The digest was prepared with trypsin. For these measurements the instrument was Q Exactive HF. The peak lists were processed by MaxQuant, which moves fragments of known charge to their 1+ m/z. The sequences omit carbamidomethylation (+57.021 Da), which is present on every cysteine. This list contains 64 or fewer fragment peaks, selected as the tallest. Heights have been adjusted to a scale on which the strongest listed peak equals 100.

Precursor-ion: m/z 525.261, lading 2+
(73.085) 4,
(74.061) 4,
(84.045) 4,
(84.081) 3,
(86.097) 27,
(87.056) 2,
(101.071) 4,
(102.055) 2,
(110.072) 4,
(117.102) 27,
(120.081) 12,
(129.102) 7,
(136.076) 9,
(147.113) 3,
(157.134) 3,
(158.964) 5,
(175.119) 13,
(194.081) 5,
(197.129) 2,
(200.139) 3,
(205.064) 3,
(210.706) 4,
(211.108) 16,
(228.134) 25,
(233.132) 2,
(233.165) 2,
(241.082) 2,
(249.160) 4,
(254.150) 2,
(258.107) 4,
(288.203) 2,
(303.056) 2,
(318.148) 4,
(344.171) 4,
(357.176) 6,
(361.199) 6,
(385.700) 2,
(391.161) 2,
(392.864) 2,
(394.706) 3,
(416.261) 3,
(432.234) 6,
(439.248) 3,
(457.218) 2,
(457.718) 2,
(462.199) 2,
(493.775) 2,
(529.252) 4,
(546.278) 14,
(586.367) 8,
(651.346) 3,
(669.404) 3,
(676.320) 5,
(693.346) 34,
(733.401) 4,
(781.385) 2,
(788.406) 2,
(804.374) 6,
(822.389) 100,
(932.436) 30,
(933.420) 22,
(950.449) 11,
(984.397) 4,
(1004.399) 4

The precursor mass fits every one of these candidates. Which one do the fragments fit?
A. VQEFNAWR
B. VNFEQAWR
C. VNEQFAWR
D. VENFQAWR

The answer is A, VQEFNAWR. The number of matched b and y ions is 9 for A, 4 for B, 4 for C and 4 for D.

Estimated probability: 0.99
Peaks accounted for: y6 822.389 | y5 693.346 | y7-H2O 932.436 | b2 228.134 | y7-NH3 933.420 | b2-NH3 211.108 | y4 546.278 | y1 175.119 | imm(F) 120.081 | y7 950.449 | y6-H2O 804.374 | y3 432.234 | y2 361.199 | b3 357.176 | y5-NH3 676.320 | y4-NH3 529.252 | imm(Q) 101.071 | internal QE 258.107 | imm(E-H2O) 84.045 | y2-NH3 344.171 | a2 200.139 | internal EFN 391.161 | imm(N) 87.056 | internal EFNA 462.199 | imm(E) 102.055